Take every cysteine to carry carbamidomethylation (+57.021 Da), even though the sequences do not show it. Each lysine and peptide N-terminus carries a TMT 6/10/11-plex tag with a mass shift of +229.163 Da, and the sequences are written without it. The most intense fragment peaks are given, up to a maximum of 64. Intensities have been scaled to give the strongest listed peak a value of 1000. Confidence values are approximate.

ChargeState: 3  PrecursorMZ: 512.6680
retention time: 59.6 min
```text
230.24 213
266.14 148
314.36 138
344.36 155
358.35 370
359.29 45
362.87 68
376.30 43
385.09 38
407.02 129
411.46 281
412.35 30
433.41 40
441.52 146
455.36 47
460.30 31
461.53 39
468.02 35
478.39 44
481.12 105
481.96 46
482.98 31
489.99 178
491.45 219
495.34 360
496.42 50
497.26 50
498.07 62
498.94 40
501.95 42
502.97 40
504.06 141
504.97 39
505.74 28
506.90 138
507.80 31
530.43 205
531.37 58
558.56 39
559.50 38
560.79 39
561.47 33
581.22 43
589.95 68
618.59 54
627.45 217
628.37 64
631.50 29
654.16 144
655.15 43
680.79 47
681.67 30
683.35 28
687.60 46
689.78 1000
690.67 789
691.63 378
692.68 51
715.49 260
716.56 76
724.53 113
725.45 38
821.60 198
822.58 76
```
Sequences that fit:
1. AGKPPPPGK (99%)
PTMs: only the fixed ones; Explained intensity: 32%; Bonds covered: 8 of 8; From protein: E3 SUMO-protein ligase CBX4 (CBX4, O00257); Organism: Homo sapiens; Observed mass: 1534.982 Da; Residues the ladder does not order: none
Ion assignments: y1 (376.30) | y2 (433.41) | y3 (530.43) | y4 (627.45) | y4²⁺ (314.36) | y5 (724.53) | y5²⁺ (362.87) | y6 (821.60) | y6²⁺ (411.46) | y7²⁺ (589.95) | y8²⁺ (618.59) | b3 (715.49) | b4²⁺ (407.02) | b5²⁺ (455.36) | b6²⁺ (504.06) | a3 (687.60) | precursor-H2O³⁺ (506.90) | y3+i (531.37) | y4+i (628.37) | b3+i (716.56) | y5+i (725.45) | y6+i (822.58)

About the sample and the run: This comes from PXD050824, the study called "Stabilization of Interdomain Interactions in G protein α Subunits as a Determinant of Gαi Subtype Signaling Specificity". The specimen is from Homo sapiens. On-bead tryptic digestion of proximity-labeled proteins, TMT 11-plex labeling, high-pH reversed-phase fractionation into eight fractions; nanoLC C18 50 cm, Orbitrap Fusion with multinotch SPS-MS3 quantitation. Digestion enzyme: trypsin. The measurements used Orbitrap Fusion as the mass spectrometer and CID for fragmentation. Expect fragment mass errors of up to 0.5 m/z.